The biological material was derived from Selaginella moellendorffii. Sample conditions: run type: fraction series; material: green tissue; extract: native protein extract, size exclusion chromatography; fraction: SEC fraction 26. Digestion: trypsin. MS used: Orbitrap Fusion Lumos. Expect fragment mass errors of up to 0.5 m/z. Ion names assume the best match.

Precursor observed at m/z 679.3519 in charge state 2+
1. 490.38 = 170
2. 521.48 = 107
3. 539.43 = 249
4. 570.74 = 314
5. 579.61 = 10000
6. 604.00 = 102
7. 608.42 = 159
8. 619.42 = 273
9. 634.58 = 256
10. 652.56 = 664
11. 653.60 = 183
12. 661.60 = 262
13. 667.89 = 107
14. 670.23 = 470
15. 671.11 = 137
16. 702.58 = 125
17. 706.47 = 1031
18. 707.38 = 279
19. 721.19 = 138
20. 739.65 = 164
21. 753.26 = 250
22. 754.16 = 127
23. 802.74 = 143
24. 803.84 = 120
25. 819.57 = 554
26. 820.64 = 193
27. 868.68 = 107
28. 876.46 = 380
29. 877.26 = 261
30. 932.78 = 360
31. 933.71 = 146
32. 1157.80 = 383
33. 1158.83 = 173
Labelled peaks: {"y4": 490.38, "y5 +E": 619.42, "y6 +S": 706.47, "y7 +L": 819.57, "y10 +PQL": 1157.80, "y10^2": 579.61, "b5": 539.43, "b6 +L": 652.56, "b6-H2O": 634.58, "b6 13C": 653.60, "y6 13C": 707.38, "y7 13C": 820.64, "y10 13C": 1158.83}
Best candidate: SLPQLLSEDEAR (0.99)
Formula: C57H96N16O22 | Matched intensity: 78% | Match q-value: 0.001 | From protein: Uncharacterized protein (SELMODRAFT_428388, D8T2M9) | Location: 3-14 | Observed mass: 1356.689 Da | Peptide ends: one end was not made by the enzyme | Residues the ladder does not order: S1-L2, P3-L5, D9-R12